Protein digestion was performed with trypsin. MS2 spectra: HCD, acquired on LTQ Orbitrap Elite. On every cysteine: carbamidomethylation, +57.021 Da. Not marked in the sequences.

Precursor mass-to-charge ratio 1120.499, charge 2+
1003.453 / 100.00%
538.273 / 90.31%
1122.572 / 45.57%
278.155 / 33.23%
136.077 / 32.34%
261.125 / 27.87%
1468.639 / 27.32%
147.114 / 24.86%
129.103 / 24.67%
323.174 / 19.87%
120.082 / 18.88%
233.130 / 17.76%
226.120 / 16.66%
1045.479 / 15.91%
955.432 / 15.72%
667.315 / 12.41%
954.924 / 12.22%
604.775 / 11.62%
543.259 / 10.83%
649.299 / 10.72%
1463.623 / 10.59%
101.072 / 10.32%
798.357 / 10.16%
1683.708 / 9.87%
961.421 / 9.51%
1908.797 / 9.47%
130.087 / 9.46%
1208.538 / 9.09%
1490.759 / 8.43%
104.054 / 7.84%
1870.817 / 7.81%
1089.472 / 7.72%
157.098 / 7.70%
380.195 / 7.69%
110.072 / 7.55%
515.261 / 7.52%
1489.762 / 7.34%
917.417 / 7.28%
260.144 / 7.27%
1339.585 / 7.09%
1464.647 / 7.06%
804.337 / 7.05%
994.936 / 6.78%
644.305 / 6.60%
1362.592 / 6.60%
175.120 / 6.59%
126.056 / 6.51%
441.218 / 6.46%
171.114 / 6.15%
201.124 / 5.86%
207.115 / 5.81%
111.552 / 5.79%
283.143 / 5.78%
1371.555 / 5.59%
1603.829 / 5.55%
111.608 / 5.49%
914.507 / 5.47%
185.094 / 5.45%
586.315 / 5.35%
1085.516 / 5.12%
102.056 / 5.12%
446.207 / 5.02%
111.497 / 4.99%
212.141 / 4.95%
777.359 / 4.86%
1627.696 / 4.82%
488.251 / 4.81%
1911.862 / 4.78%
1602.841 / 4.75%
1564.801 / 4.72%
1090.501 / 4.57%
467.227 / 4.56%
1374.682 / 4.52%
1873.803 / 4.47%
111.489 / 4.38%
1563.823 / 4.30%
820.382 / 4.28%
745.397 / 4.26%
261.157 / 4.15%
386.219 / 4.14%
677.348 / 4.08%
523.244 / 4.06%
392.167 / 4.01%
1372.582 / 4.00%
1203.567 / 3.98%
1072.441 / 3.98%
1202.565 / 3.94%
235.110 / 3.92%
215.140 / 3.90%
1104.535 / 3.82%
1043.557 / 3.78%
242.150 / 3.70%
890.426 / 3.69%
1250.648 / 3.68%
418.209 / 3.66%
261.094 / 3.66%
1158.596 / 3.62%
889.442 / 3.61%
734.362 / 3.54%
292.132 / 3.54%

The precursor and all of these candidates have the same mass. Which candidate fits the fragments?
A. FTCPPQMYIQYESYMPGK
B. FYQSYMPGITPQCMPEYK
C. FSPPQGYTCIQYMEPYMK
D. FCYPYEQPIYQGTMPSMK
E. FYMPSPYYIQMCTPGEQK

The peptide is FSPPQGYTCIQYMEPYMK (C). Matched b and y ions: 1 for A, 2 for B, 15 for C, 2 for D and 1 for E.

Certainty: confident, 99%
Matched peaks:
147.114,y1
278.155,y2
441.218,y3
538.273,y4
667.315,y5
798.357,y6
961.421,y7
1089.472,y8
1202.565,y9
1362.592,y10
1683.708,y13
954.924,y15 2+
1003.453,y16 2+
235.110,b2
777.359,b7
129.103,y1-H2O
130.087,y1-NH3
260.144,y2-H2O
261.125,y2-NH3
649.299,y5-H2O
1072.441,y8-NH3
994.936,y16-NH3 2+
207.115,a2
157.098,int(SP-CO)
185.094,int(SP)
226.120,int(PQ)
242.150,int(IQ)
283.143,int(PQG)
292.132,int(QY)
323.174,int(PPQ)
380.195,int(PPQG)
392.167,int(PYM)
446.207,int(PQGY)
543.259,int(PPQGY)
644.305,int(PPQGYT)
101.072,Q immonium
102.056,E immonium
104.054,M immonium
120.082,F immonium
136.077,Y immonium
955.432,y15 2+ isotope
1203.567,y9 isotope